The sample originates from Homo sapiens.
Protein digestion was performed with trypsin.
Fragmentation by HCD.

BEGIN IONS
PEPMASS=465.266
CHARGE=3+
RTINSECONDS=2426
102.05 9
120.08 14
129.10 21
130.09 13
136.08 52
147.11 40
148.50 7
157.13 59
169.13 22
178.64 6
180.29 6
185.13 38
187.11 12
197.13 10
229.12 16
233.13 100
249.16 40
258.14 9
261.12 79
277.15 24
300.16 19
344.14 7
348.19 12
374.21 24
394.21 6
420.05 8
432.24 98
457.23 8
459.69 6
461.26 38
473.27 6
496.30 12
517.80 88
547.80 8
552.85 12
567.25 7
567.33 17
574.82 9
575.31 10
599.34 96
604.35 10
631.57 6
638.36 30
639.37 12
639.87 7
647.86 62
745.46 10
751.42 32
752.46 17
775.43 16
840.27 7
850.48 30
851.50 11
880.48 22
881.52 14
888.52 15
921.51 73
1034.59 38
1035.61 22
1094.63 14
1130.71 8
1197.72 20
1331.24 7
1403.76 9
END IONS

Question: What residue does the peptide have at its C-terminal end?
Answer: Residue: lysine (K).

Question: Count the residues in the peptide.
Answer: It contains 12 residues.

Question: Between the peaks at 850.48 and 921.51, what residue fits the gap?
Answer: A difference of 71.03 is observed; it matches alanine (A), residue mass 71.04.

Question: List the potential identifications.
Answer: VPYLAVARTFEK
Probability correct: 0.99
Other contenders: none close

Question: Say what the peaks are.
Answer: 432.24 y11^3, 599.34 y10^2, 517.80 y9^2, 921.51 y8, 647.86 y11^2, 136.08 imm. Y, 147.11 y1, 1034.59 y9, 461.26 y8^2, 850.48 y7, 374.21 int(PYL), 169.13 a2, 129.10 y1-H2O, 120.08 imm. F, 130.09 y1-NH3, 348.19 int(YLA), 197.13 b2, 102.05 imm. E, 258.14 y2-H2O, 473.27 b4